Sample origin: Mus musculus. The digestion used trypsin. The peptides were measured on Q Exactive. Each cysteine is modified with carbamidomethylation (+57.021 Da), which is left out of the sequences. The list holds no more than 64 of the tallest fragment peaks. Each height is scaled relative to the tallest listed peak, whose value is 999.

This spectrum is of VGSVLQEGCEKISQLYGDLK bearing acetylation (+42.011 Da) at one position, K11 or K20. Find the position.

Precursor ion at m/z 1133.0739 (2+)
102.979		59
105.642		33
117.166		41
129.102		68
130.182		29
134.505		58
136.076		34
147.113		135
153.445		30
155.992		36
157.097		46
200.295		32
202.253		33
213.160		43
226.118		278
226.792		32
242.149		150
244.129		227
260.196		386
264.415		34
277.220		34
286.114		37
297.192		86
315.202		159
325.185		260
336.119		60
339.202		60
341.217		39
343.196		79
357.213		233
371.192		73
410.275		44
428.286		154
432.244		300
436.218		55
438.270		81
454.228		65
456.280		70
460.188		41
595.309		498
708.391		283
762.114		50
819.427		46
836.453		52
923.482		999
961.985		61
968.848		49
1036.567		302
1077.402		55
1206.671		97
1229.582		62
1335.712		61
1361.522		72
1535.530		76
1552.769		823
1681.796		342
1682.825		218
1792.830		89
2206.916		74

Modification at K11 explains y2 at 260.196, y5 at 595.309 and y8 at 923.482; modification at K20 does not. It is on K11, making the peptide VGSVLQEGCEK[Acetyl]ISQLYGDLK.

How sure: confident, 99%
Matched peaks: y8 923.482, y13 1552.769, y5 595.309, y2 260.196, y14 1681.796, y9 1036.567, y4 432.244, y6 708.391, b3-H2O 226.118, b4-H2O 325.185, y3-H2O 357.213, b3 244.129, a4 315.202, a5 428.286, int. LQ 242.149, y1 147.113, y10 1206.671, y15-NH3 1792.830, b5-H2O 438.270, b4 343.196, int. LQE 371.192, b5 456.280, a2 129.102, b11 1229.582, y16^2 961.985, y11 1335.712, int. YGD 336.119, y7 836.453, y7-NH3 819.427, b2 157.097, int. VL 213.160, int. CEK[Acetyl] 460.188, int. VLQ 341.217, imm(Y) 136.076